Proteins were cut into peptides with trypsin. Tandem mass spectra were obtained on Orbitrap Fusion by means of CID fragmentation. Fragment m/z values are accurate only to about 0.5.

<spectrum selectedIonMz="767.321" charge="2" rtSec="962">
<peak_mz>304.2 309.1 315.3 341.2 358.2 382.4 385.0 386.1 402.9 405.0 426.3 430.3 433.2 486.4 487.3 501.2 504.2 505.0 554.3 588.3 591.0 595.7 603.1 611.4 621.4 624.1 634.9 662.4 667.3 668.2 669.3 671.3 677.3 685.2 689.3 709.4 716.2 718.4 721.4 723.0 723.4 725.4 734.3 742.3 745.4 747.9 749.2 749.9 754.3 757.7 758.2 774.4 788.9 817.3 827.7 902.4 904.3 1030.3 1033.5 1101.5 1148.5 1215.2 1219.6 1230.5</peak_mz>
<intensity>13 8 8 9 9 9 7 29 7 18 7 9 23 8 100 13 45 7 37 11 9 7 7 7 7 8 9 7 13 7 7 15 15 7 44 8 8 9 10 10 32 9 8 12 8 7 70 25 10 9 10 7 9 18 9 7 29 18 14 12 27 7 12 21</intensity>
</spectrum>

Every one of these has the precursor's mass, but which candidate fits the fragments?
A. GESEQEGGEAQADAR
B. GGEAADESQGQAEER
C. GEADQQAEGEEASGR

Answer: B, GGEAADESQGQAEER. The b and y ions that match come to 3 for A, 16 for B and 3 for C.

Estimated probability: 0.99
Matched peaks: {"487.3": "y4-NH3", "504.2": "y4", "689.3": "y6", "904.3": "y8", "386.1": "b5", "1148.5": "y10", "433.2": "y3", "1230.5": "b13", "817.3": "y7", "1030.3": "b11", "671.3": "y6-H2O", "1033.5": "y9", "304.2": "y2", "501.2": "b6", "1219.6": "y11", "1101.5": "b12", "758.2": "parent-H2O++", "358.2": "a5", "902.4": "b10"}